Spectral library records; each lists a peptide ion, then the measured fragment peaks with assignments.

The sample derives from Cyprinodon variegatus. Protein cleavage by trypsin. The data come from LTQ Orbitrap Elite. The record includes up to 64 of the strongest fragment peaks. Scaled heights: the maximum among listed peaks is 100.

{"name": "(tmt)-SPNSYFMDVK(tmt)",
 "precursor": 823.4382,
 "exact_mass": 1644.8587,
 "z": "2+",
 "mz_values": [110.069, 120.081, 136.076, 159.092, 167.082, 173.150, 176.160, 184.108, 186.153, 188.160, 212.103, 229.167, 230.170, 248.181, 251.248, 253.093, 255.248, 255.261, 257.255, 257.268, 259.275, 261.269, 281.125, 287.192, 289.208, 299.135, 317.202, 376.275, 394.143, 417.177, 422.259, 429.089, 434.202, 450.255, 475.344, 490.318, 528.297, 563.339, 587.336, 590.371, 615.330, 694.379, 703.429, 721.410, 750.400, 778.394, 795.425, 868.476, 925.458, 1075.508, 1171.532, 1329.667],
 "intensity_values": [16, 6, 8, 3, 3, 7, 2, 3, 8, 6, 9, 3, 94, 3, 82, 3, 100, 68, 61, 27, 28, 33, 4, 5, 21, 9, 22, 21, 3, 4, 4, 5, 3, 8, 19, 3, 4, 14, 5, 5, 8, 13, 4, 9, 8, 6, 5, 8, 4, 13, 10, 4],
 "ann": ["", "immonium F", "immonium Y", "", "", "", "", "", "", "", "", "", "whole tag", "", "", "", "", "", "", "", "", "", "", "", "a_1", "", "b_1", "y_1", "", "", "", "", "", "", "y_2", "", "b_3", "", "a_4", "y_3", "b_4", "", "", "y_4", "a_5", "b_5", "", "y_5", "b_6", "", "b_8", "y_9"]}
Probability: 99%

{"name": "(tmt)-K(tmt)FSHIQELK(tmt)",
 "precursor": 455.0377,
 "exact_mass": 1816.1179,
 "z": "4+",
 "mz_values": [100.112, 101.071, 110.071, 173.149, 201.223, 230.170, 242.149, 248.181, 251.247, 253.242, 255.249, 255.262, 257.255, 257.268, 261.268, 280.220, 330.271, 364.729, 376.276, 402.240, 410.775, 429.089, 432.313, 444.316, 445.821, 465.297, 479.297, 481.316, 489.359, 523.342, 587.428, 601.898, 618.402, 664.399, 666.411, 706.500, 729.435, 734.497, 746.461, 757.428, 773.467, 775.476, 777.538, 779.500, 781.513, 791.525, 793.530, 803.469, 803.518, 821.529, 896.587, 912.579, 930.592, 940.577, 958.585, 1043.675, 1050.679, 1052.675, 1071.672, 1199.738, 1203.791, 1205.793, 1360.913],
 "intensity_values": [2, 2, 17, 1, 3, 16, 1, 1, 23, 22, 42, 15, 13, 8, 6, 2, 1, 2, 25, 1, 3, 2, 2, 7, 9, 4, 2, 1, 13, 3, 7, 1, 11, 1, 1, 9, 7, 12, 6, 1, 2, 10, 5, 1, 4, 1, 25, 1, 6, 45, 3, 5, 100, 4, 51, 7, 3, 2, 5, 2, 4, 17, 19],
 "ann": ["", "immonium Q", "immonium H", "", "", "whole tag", "", "", "", "", "", "", "", "", "", "", "", "y_4-H2O^2", "y_1", "", "", "", "", "", "", "", "", "", "y_2", "", "b_1", "", "y_3", "", "", "a_2", "y_4-NH3", "b_2", "y_4", "", "", "", "", "", "", "", "a_3", "", "b_3-H2O", "b_3", "", "", "a_4", "b_4-H2O", "b_4", "a_5", "", "", "b_5", "b_6", "", "", ""]}
Probability: 99%